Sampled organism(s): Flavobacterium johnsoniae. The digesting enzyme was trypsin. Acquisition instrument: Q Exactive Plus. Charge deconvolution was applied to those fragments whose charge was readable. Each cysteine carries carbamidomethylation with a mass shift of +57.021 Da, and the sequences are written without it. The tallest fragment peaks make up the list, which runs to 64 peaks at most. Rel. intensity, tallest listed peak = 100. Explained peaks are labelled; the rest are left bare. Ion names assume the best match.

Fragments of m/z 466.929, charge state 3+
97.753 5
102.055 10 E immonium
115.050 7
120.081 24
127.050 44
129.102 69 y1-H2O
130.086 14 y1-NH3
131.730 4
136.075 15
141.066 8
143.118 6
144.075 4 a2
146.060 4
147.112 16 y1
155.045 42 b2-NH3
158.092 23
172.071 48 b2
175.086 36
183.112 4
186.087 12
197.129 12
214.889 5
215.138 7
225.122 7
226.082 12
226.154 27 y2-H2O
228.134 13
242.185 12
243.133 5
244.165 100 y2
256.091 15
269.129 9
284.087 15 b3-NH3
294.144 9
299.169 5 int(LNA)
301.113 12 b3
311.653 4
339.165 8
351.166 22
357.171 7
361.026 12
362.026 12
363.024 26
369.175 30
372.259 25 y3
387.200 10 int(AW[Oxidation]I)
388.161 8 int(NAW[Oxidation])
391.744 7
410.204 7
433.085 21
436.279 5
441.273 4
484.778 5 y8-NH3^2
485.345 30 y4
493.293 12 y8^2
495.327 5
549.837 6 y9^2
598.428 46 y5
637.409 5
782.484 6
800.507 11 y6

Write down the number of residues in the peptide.
A total of 12 residues.

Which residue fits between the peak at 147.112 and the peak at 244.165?
A difference of 97.053 is observed; it matches proline (P), residue mass 97.053.

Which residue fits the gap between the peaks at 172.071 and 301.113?
It works out to 129.042, which fits glutamate (E) (residue mass 129.043).

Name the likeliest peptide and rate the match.
GNELNAW[Oxidation]ILKPK
Reliability: 0.90
Next best: n/a

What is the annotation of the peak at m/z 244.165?
m/z 244.165 is identified as y2, representing the last 2 residues (PK), charge 1+.

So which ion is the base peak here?
m/z 244.165 is due to y2, that is, the last 2 residues (PK), charge 1+.